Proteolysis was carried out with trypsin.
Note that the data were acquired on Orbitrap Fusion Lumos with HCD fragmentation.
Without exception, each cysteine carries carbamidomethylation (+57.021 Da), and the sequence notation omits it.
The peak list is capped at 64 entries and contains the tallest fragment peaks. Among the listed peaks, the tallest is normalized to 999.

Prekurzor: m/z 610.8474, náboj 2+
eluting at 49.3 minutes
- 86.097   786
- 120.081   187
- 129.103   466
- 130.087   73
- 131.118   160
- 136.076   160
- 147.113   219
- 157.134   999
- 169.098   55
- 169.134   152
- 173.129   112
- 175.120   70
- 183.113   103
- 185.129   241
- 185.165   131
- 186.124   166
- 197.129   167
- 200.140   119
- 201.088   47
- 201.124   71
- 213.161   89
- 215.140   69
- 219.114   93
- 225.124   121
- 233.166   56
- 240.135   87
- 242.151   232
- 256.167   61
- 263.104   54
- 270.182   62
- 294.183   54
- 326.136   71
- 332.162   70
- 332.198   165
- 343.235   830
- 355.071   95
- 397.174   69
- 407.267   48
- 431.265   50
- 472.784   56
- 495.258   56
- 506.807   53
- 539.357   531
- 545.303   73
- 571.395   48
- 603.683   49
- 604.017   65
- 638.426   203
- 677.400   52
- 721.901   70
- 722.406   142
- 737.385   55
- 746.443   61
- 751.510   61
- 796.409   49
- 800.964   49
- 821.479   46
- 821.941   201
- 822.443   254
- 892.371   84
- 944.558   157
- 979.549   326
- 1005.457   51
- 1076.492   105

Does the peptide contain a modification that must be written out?
No, none.

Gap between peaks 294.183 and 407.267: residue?
Gap of 113.084 observed, consistent with residue mass 113.084 for leucine or isoleucine (L/I).

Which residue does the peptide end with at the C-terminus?
That is lysine (K).

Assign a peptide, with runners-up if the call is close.
LQGTVESVLFK
Conf.: very high
Next best: none

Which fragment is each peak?
86.097: Imm-L/I, 129.103: y1-18, 979.549: y9, 242.151: b2, 147.113: y1, 120.081: Imm-F, 722.406: y6, 225.124: b2-17, 545.303: y10-18^2+, 130.087: y1-17, 294.183: y2, 407.267: y3, 821.479: y7
Likely also present: AIAEGKFDDEIVPVPVK (3+), giving 185.129: b2, 256.167: b3, 343.235: y3, 539.357: y5, 638.426: y6, 751.510: y7, 1076.492: b10